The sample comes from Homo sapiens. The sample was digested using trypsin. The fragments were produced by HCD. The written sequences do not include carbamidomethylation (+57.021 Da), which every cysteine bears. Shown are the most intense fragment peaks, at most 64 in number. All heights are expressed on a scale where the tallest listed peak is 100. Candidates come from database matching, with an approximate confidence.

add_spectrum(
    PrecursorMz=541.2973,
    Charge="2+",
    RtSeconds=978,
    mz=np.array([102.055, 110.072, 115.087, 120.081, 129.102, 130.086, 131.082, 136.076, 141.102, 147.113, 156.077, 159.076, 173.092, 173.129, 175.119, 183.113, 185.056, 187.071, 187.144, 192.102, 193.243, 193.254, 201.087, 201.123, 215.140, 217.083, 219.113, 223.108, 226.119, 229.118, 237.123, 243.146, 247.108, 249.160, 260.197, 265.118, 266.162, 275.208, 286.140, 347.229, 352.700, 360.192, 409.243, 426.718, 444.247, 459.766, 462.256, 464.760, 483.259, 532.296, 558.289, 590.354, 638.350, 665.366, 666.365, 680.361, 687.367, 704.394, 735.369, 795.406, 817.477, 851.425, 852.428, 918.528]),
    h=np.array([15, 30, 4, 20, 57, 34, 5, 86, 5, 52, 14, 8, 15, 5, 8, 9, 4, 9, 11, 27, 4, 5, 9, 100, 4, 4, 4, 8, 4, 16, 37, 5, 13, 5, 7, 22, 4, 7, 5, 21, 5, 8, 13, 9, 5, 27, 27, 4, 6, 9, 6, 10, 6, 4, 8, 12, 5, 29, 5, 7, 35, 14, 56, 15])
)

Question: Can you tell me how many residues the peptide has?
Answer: A total of 9 residues.

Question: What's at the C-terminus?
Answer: That is lysine (K).

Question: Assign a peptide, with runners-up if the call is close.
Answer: {"YTLNKN[Deamidated]SLK": "high"}

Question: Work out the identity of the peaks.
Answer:
- y1-H2O, 129.102
- y1-NH3, 130.086
- Y immonium, 136.076
- y1, 147.113
- SL-CO internal, 173.129
- SL-H2O internal, 183.113
- TL-CO internal, 187.144
- SL internal, 201.123
- TL internal, 215.140
- a2, 237.123
- NK internal, 243.146
- b2-H2O, 247.108
- y2, 260.197
- b2, 265.118
- y3, 347.229
- y6^2, 352.700
- b3-H2O, 360.192
- y7^2, 409.243
- y4-H2O, 444.247
- y8^2, 459.766
- y4, 462.256
- p-H2O^2, 532.296
- y5, 590.354
- y6-NH3, 687.367
- y6, 704.394
- b6, 735.369
- y7, 817.477
- y8, 918.528